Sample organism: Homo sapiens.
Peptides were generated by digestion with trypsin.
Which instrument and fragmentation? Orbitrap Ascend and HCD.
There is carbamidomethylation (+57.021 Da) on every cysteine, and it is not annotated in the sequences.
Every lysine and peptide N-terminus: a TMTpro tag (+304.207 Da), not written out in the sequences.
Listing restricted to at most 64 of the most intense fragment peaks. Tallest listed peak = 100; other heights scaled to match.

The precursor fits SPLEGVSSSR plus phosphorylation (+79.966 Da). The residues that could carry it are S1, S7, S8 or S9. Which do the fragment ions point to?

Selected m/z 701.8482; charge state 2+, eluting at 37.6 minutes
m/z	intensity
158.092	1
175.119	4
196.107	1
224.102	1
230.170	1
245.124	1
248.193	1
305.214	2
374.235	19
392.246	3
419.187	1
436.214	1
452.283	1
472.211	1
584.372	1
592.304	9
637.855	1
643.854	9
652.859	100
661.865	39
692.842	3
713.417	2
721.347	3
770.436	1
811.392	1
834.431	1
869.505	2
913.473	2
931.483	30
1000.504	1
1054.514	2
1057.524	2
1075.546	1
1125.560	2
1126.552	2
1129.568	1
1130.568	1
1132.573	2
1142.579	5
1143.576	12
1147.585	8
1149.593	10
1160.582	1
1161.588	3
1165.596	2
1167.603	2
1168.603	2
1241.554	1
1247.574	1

So it is S1: S(ph)PLEGVSSSR. The evidence from y6 at 592.304, y7 at 721.347 and y9 at 931.483 fits S1 and not S7. For y6 at 592.304, y7 at 721.347 and y9 at 931.483, S1 gives a match and placement on S8 gives none. S1, not S9, is consistent with y6 at 592.304, y7 at 721.347 and y9 at 931.483.

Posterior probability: 0.99
Assigned peaks: y1 (175.119), y4 (436.214), y6 (592.304), y7 (721.347), y8 (834.431), y9 (931.483), b1 (472.211), b4 (811.392), b7 (1054.514), y1-NH3 (158.092), y2-NH3 (245.124), y4-NH3 (419.187), y9-H2O (913.473), b3-H3PO4 (584.372), b4-H3PO4 (713.417), b5-H3PO4 (770.436), b6-H3PO4 (869.505), prec-H3PO4++ (652.859), prec-H2O++ (692.842), whole tag (305.214)